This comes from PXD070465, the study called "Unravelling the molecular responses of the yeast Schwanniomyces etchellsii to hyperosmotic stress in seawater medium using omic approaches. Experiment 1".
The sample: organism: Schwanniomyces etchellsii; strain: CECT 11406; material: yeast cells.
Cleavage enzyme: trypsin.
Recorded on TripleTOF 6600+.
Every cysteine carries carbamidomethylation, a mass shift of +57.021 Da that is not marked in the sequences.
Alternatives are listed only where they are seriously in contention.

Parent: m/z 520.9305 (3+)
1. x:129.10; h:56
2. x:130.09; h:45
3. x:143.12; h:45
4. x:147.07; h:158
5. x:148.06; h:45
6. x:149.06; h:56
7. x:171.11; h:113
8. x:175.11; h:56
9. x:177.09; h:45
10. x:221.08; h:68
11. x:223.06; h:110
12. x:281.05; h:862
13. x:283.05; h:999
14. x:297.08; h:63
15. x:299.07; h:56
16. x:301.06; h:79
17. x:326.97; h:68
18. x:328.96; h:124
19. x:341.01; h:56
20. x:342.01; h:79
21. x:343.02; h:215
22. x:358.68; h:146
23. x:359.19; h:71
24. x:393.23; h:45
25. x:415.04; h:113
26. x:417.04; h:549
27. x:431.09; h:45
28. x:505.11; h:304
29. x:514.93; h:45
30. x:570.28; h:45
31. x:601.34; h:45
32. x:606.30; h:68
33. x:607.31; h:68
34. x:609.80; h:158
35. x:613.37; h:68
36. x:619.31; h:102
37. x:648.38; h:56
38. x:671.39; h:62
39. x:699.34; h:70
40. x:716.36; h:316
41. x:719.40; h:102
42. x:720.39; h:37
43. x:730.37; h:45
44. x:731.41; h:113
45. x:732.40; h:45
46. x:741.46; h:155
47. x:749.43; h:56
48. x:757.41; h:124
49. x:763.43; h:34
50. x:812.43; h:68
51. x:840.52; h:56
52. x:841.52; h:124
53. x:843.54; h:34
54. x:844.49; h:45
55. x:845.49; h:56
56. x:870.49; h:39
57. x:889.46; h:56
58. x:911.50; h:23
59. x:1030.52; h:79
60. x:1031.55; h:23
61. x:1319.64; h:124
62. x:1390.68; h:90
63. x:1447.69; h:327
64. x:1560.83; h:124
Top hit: IGATGMCLGGHLAFR - fairly confident
Monoisotopic mass: 1559.7701 Da
Error: -0.3 ppm
Matched intensity: 15%
Bonds covered: 7 of 14
Residues the ladder does not order: G5-M6, G9-R15
Assigned peaks: 757.41 = y7 | 870.49 = y8 | 1030.52 = y9 | 609.80 = y11(2+) | 1319.64 = y12 | 1390.68 = y13 | 1447.69 = y14 | 171.11 = b2 | 143.12 = a2 | 514.93 = parent-18(3+)